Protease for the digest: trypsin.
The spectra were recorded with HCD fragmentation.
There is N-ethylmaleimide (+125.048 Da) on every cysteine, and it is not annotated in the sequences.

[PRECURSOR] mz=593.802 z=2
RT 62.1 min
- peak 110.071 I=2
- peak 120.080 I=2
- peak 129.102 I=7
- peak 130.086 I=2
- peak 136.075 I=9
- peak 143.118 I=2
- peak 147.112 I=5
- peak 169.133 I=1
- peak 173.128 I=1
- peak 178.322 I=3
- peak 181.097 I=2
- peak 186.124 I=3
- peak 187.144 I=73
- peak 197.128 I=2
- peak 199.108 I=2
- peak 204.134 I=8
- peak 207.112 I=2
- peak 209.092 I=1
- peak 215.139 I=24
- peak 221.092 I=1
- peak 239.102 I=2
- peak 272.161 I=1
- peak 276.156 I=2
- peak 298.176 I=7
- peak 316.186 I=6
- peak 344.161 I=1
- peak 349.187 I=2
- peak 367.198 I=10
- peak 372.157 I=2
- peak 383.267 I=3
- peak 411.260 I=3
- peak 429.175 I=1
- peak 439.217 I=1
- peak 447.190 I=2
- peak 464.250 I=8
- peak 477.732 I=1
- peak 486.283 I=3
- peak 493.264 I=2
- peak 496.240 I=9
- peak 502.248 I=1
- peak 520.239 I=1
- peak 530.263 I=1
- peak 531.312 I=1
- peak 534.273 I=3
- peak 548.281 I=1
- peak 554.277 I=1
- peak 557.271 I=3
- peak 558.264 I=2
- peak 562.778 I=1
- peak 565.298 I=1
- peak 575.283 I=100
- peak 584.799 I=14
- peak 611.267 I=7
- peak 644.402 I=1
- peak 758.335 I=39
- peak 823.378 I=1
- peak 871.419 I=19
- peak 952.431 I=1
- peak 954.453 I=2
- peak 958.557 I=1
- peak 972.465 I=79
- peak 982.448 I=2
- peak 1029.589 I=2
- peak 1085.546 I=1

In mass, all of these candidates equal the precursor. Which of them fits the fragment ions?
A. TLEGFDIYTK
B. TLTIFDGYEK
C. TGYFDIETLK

Option B.

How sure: confident
Peak annotations:
y8 972.465
a2 187.144
y6 758.335
b2 215.139
y7 871.419
precursor-H2O 2+ 584.799
y4 496.240
Imm-Y 136.075
y1-H2O 129.102
y5 611.267
b3-H2O 298.176
b3 316.186
y1 147.112
b4-H2O 411.260
y9-H2O 2+ 534.273
y8-H2O 954.453
Imm-F 120.080
b2-H2O 197.128
y2 276.156
y1-NH3 130.086
y8-H2O 2+ 477.732
y3 439.217
y9 1085.546
int(GY) 221.092